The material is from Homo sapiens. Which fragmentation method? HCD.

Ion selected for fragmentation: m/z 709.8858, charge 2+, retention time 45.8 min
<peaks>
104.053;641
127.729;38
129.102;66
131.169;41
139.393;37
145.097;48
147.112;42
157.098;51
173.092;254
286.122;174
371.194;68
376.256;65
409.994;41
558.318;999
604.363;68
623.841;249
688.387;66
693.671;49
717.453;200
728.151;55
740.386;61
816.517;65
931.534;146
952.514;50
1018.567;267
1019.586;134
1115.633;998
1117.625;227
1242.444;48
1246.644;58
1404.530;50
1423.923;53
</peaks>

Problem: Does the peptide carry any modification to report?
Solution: No, there is none to report.

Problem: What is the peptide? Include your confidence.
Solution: ATMPSDVLEVTKK - very high

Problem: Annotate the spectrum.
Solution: 104.053 [immonium M], 129.102 [y1-H2O], 145.097 [a2], 147.112 [y1], 173.092 [b2], 286.122 [b3-H2O], 376.256 [y3], 558.318 [y10^2], 604.363 [y5], 623.841 [y11^2], 717.453 [y6], 816.517 [y7], 931.534 [y8], 1018.567 [y9], 1115.633 [y10]

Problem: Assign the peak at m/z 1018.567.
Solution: The ion y9 accounts for m/z 1018.567: the last 9 residues (SDVLEVTKK), charge 1+.

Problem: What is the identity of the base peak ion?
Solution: At m/z 558.318: y10^2, corresponding to the last 10 residues (PSDVLEVTKK), charge 2+.

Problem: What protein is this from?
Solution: Eukaryotic initiation factor 4A-I (EIF4A1, P60842), residues 214 to 226.

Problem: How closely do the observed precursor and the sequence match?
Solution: With a calculated m/z of 709.8816, the error comes to +5.9 ppm.